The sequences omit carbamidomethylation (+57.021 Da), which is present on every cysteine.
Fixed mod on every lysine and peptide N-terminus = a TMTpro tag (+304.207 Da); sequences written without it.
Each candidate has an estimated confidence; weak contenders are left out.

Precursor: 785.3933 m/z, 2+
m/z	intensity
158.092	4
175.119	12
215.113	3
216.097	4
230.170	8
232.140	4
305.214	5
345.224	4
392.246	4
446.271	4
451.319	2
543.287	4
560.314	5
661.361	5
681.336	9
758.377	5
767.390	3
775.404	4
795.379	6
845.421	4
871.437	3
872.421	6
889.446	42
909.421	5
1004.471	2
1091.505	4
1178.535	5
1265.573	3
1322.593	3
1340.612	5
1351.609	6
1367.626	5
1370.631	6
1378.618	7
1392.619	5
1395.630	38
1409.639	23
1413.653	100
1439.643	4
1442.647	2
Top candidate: SSSDNNTNTLGR 99%
Bonds covered: 11 of 11 | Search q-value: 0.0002 | Source protein: E3 ubiquitin-protein ligase HECTD1 (Hectd1, Q69ZR2) | Residues the ladder does not order: none
What each peak is:
175.12 → y1
232.14 → y2
345.22 → y3
446.27 → y4
560.31 → y5
661.36 → y6
775.40 → y7
889.45 → y8
1004.47 → y9
1091.51 → y10
1178.54 → y11
392.25 → b1
681.34 → b4
795.38 → b5
909.42 → b6
158.09 → y1-17
215.11 → y2-17
543.29 → y5-17
758.38 → y7-17
871.44 → y8-18
872.42 → y8-17
305.21 → whole tag

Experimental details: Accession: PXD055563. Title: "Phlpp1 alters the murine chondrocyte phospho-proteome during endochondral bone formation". The sample was sourced from Mus musculus. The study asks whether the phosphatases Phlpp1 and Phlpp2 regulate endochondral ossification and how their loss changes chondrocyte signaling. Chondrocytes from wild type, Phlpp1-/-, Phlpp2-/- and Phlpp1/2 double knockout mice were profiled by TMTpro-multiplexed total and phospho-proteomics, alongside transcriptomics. Experimental condition: material: chondrocytes; extract: total protein (unenriched); fraction: 03. Digestion was done with trypsin. MS/MS acquired on Orbitrap Fusion Lumos.